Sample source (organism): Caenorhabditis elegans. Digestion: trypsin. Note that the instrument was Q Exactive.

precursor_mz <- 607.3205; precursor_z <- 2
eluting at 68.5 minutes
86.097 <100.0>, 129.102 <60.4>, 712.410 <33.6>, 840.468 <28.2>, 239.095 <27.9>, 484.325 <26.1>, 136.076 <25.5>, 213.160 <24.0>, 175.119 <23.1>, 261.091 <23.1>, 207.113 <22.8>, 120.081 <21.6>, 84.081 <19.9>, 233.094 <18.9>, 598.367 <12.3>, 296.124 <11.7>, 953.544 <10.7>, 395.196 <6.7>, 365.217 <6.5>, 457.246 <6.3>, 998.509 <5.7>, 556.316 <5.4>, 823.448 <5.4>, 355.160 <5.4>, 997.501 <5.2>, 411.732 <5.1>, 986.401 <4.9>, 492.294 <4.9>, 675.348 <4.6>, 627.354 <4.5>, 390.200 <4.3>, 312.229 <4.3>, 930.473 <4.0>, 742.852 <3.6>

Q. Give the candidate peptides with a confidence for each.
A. EMLQNNPVLR (very high, 99%)

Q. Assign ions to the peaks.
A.
175.119 y1 +R
484.325 y4 +PVL
598.367 y5 +N
712.410 y6 +N
840.468 y7 +Q
953.544 y8 +L
261.091 b2 +EM
823.448 y7-17
233.094 a2
213.160 internal VL
86.097 immonium L/I

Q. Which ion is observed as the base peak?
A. Ion immonium L/I is the peak at m/z 86.097: the immonium ion of leucine or isoleucine.